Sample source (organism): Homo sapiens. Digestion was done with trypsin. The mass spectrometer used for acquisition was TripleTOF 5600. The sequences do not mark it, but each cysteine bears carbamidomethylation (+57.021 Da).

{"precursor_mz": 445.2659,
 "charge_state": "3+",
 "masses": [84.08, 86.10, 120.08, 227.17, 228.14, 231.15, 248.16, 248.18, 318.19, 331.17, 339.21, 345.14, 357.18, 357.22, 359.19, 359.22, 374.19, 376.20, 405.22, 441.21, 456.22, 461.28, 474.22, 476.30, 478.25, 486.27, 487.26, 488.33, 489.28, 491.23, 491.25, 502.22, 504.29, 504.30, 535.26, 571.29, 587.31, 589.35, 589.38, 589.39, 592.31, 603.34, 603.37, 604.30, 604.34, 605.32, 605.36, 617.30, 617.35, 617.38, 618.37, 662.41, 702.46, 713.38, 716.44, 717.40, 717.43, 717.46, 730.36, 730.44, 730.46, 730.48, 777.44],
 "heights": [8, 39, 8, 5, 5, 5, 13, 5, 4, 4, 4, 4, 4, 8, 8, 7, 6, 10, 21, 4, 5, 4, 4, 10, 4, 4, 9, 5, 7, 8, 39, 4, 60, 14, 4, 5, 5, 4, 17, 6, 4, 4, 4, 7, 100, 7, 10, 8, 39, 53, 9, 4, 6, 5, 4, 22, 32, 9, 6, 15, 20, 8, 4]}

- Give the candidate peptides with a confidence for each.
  {"KLDFIILNETK": "very strong"}

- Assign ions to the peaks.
  248.16 y2, 491.25 y4, 604.34 y5, 717.40 y6, 489.28 y8++, 603.34 y10++, 504.29 b4, 730.46 b6, 359.19 y3-H2O, 474.22 y4-NH3, 587.31 y5-NH3, 486.27 b4-H2O, 487.26 b4-NH3, 702.46 a6, 227.17 II internal, 345.14 NET internal, 357.18 LNE internal, 84.08 imm. K-NH3, 86.10 imm. L/I, 120.08 imm. F

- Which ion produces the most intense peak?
  m/z 604.34 = y5; the last 5 residues (LNETK), charge 1+.

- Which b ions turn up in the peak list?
  b4 and b6.

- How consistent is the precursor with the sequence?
  m/z (calc) = 445.2624; error = +7.9 ppm.